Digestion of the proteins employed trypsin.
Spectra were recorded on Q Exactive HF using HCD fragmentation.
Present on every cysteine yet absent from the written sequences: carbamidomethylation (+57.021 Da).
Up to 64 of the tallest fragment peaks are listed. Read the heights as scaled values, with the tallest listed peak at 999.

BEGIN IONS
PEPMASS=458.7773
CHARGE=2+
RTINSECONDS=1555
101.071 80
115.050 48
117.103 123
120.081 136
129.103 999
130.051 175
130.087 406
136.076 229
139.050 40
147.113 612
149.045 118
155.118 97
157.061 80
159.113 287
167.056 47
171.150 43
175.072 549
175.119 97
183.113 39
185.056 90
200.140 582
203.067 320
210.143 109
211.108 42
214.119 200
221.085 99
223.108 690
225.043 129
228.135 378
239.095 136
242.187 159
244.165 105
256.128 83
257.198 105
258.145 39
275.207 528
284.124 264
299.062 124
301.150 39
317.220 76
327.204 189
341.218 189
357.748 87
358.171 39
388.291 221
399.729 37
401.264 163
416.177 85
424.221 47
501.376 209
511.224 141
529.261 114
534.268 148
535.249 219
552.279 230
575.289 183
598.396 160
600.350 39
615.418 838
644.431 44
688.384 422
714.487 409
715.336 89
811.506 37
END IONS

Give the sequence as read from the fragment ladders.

The uncharged mass of the precursor at m/z 458.7773 (2+) is 915.540 Da.

y-ion series, C-terminus onward, starting at 19.018 (water plus a proton):
y1 147.113: +128.095 = K
y2 275.207: +128.094 = K
y3 388.291: +113.084 = L/I
y4 501.376: +113.085 = L/I
y5 615.418: +114.042 = N
y6 714.487: +99.069 = V
Subtracting the last y ion from MH+: 202.06 = a mass that would fit A + M, or D + S

Here is the b series, read from the N-terminus and starting from a proton (1.007):
b2 203.067: +202.060 = a mass that would fit A + M, or D + S
b4 416.177: +213.110 = a mass that would fit G + R, or N + V
b5 529.261: +113.084 = L/I
Last b ion to MH+ minus water: 369.28 = a stretch that the mass alone does not identify

Reading, N- to C-terminus: [gap 202.060]VNLLKK (unresolved stretches are given as masses). Mass does not tell L from I, so L stands for either.

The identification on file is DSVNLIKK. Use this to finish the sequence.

202.060: DS, 202.059 by calculation
Peptide mass: 915.539 Da (calculated).

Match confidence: firm, 99%
Explained peaks:
mz,ion
147.113,y1
275.207,y2
388.291,y3
501.376,y4
615.418,y5
714.487,y6
357.748,y6(2+)
401.264,y7(2+)
203.067,b2
416.177,b4
529.261,b5
129.103,y1-H2O
130.087,y1-NH3
257.198,y2-H2O
598.396,y5-NH3
185.056,b2-H2O
284.124,b3-H2O
175.072,a2
301.150,int(SVN)
327.204,int(VNL)
341.218,int(NLI)